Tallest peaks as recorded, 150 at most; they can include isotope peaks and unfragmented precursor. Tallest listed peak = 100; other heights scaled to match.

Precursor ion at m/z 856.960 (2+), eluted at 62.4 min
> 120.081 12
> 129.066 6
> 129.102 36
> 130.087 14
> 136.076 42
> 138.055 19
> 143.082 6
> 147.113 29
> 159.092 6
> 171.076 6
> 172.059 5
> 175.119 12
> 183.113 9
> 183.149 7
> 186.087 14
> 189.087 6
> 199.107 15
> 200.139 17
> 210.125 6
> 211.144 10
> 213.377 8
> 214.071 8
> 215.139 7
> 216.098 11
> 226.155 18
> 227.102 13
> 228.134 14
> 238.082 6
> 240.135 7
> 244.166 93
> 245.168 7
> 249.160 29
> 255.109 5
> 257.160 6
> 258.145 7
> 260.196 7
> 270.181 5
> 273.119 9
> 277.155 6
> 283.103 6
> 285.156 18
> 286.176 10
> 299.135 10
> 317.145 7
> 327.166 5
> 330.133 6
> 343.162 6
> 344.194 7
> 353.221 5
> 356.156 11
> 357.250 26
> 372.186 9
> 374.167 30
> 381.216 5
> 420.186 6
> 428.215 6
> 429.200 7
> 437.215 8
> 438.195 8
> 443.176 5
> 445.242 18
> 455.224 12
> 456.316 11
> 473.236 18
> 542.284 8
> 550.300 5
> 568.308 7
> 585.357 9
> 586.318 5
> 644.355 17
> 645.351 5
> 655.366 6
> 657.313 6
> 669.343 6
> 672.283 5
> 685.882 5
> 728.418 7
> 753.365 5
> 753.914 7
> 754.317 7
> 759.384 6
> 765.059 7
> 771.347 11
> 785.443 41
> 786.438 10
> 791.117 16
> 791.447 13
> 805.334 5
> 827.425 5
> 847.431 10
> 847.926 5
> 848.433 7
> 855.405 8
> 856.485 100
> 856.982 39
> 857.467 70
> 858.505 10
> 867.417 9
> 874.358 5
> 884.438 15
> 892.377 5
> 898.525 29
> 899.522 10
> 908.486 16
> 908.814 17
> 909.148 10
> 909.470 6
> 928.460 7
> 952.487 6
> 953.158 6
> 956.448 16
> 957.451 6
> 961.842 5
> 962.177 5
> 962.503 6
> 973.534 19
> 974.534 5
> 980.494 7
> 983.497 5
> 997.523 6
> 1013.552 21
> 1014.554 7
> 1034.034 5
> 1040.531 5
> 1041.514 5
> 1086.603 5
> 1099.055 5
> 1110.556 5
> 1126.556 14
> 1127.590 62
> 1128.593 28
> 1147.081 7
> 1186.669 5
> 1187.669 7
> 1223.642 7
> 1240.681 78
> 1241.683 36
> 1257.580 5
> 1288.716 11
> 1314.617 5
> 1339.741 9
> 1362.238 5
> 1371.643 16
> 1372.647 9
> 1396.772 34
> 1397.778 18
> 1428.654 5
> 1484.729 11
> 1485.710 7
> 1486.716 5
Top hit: TSQGVLNDLGE(+14.02)EVLPK (80%) or TSQGVLNDLGEE(+14.02)VLPK (10%)
The fragments leave the site open.
Measured neutral mass: 1711.905 Da
Peak labels, taking the likeliest candidate: y1-18 (129.102); y1-17 (130.087); y1 (147.113); b2-18 (171.076); int LP-28 (183.149); int QG (186.087); b2 (189.087); int LN-28 (200.139); int LP (211.144); int SQ (216.098); y2-18 (226.155); int LN (228.134); y2 (244.166); y2 isotope (245.168); int SQG-18 (255.109); int GVL (270.181); int SQG (273.119); int QGV (285.156); b3-18 (299.135); b3 (317.145); int LND (343.162); b4-18 (356.156); y3 (357.250); int SQGV (372.186); b4 (374.167); int DLGE(+14.02) (429.200); a5 (445.242); b5-18 (455.224); y4 (456.316); b5 (473.236); b6-18 (568.308); y5 (585.357); b6 (586.318); y6 (728.418); y14-18^2 (753.914); y7 (785.443); y8 (898.525); y8 isotope (899.522); y9 (1013.552); y9 isotope (1014.554); b11-18 (1110.556); y10 (1127.590); y10 isotope (1128.593); y11-17 (1223.642); y11 (1240.681); y11 isotope (1241.683); y12 (1339.741); y13 (1396.772); y13 isotope (1397.778)

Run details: The analysed material came from Maribacter sp. MAR_2009_72. Recorded for this sample: strain: MAR_2009_72 (DSM 29384); material: cells; medium: HaHa_100V with 0.3 g/L casamino acids; treatment: galactose; dose: 2 g/L; time: harvest at OD600 0.25. Protease for the digest: trypsin. Instrument = Q Exactive HF; fragmentation = HCD.